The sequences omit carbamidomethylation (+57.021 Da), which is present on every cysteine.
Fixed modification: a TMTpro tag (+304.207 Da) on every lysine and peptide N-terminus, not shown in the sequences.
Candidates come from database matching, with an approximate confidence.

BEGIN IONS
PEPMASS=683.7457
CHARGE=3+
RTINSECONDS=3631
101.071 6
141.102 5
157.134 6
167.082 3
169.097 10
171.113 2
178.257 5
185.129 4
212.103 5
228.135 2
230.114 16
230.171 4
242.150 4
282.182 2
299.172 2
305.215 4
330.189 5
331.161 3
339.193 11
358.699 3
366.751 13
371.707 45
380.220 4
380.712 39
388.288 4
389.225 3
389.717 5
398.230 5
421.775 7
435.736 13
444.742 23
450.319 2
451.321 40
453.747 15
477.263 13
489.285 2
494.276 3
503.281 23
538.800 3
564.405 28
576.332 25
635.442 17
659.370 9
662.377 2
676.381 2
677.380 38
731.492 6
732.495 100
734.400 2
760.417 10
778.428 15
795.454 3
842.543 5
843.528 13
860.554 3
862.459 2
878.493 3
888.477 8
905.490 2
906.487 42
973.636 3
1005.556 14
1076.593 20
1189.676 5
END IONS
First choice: GDVTTQVALQPALK (0.99)
Monoisotopic mass: 2048.2127 Da
Error: +1.3 ppm
Bond coverage: 12 of 13
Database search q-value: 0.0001
Neutral mass: 2048.215 Da
Residues whose order the peaks leave open: G1-D2
Peak assignments:
101.071,imm(Q)
141.102,PA-28 internal
157.134,AL-28 internal
169.097,PA internal
171.113,VA internal
185.129,AL internal
212.103,TQ-18 internal
228.135,QV internal
230.114,TQ internal
242.150,LQ internal
282.182,PAL internal
299.172,QVA internal
305.215,intact tag
331.161,TTQ internal
366.751,y4(2+)
451.321,y1
477.263,b2
564.405,y2
576.332,b3
635.442,y3
659.370,b4-18
677.380,b4
732.495,y4
760.417,b5-18
778.428,b5
843.528,y5-17
860.554,y5
878.493,a6
888.477,b6-18
906.487,b6
973.636,y6
1005.556,b7
1076.593,b8
1189.676,b9

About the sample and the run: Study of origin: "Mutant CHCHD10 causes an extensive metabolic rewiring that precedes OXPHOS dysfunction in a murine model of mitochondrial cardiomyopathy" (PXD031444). Origin (species): Mus musculus. Recorded for this sample: material: heart. Proteins were proteolysed with trypsin. Measured on Orbitrap Fusion Lumos (HCD).